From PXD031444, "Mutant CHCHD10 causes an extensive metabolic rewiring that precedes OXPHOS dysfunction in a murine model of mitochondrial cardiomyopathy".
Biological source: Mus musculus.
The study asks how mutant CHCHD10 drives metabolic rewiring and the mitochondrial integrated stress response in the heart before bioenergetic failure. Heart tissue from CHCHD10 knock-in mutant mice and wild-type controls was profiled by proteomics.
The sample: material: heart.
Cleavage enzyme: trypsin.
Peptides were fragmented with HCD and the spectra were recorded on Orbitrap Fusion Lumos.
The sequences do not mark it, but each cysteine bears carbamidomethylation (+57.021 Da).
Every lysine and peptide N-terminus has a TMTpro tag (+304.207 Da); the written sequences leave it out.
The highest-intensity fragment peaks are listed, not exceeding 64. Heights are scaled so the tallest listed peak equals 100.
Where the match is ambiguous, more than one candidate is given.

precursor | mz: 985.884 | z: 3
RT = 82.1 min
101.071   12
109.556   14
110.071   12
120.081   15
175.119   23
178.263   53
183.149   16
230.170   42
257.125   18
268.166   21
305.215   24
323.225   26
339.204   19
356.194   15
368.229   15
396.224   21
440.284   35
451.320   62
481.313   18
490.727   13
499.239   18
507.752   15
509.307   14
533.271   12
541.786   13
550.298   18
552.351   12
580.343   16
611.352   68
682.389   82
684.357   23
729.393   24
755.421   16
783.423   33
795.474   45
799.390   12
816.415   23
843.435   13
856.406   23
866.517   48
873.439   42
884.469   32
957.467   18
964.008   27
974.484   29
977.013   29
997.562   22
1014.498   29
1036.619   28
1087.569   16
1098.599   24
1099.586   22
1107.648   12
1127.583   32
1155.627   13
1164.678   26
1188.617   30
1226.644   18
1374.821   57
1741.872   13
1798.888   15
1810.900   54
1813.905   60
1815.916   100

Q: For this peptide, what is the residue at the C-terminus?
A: K, lysine.

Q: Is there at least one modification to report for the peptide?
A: None.

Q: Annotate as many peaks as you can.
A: 451.320 = y1 +K, 611.352 = y2 +C, 682.389 = y3 +A, 795.474 = y4 +L, 866.517 = y5 +A, 1036.619 = y7 +GI, 1107.648 = y8 +A, 1164.678 = y9 +G, 1374.821 = y11 +PL, 729.393 = b3 +NFY, 843.435 = b5 +GG, 957.467 = b6 +N, 1014.498 = b7 +G, 1127.583 = b8 +I, 1226.644 = b9 +V, 1099.586 = a8, 257.125 = int. GAQ, 268.166 = int. PLG, 339.204 = int. PLGA, 356.194 = int. VGAQ, 396.224 = int. AQVP, 509.307 = int. PLGAGI, 101.071 = imm. Q, 120.081 = imm. F, 305.215 = whole tag

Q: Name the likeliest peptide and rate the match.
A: NFYGGNGIVGAQVPLGAGIALACK
Match probability: 0.99
Next best: none

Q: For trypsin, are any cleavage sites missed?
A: The peptide contains none.

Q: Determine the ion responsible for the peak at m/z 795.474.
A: Ion: y4. m/z: 795.474. Corresponds to the last 4 residues (LACK), charge 1+.

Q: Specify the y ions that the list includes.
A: y1, y2, y3, y4, y5, y7, y8, y9 and y11.